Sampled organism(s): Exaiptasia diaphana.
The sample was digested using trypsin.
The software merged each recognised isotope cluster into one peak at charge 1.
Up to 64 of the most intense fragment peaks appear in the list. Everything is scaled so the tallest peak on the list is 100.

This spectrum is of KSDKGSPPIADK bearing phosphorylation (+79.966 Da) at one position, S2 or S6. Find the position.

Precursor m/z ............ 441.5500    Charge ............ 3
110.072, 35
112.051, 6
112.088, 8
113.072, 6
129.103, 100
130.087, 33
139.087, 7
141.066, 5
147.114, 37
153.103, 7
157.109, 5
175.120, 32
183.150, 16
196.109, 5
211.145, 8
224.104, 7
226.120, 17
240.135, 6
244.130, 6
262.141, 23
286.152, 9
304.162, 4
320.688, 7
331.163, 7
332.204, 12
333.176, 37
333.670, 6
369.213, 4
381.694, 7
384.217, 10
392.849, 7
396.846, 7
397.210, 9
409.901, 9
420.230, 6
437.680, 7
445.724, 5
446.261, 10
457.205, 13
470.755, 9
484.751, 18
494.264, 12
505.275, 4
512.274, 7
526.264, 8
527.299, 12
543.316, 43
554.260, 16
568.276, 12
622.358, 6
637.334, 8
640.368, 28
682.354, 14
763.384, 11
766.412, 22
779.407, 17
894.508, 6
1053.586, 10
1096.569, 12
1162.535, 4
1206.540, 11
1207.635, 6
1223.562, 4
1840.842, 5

S6 is the modified position, so the peptide reads KSDKGS(+79.97)PPIADK. Ion evidence (b(3) at 331.163 and y(10)^2 at 554.260) fits S6, not S2.

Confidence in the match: high
Assigned peaks:
129.103: y(1)-H2O
130.087: y(1)-NH3
147.114: y(1)
244.130: y(2)-H2O
262.141: y(2)
320.688: y(6)^2
331.163: b(3)
333.176: y(3)
397.210: int(PIAD)
446.261: y(4)
494.264: int(PPIAD)
505.275: y(10)-H3PO4^2
543.316: y(5)
554.260: y(10)^2
622.358: y(6)-H2O
640.368: y(6)
682.354: b(7)-H3PO4
766.412: y(8)-H3PO4
779.407: b(8)-H3PO4
894.508: y(9)-H3PO4
1096.569: y(11)-H3PO4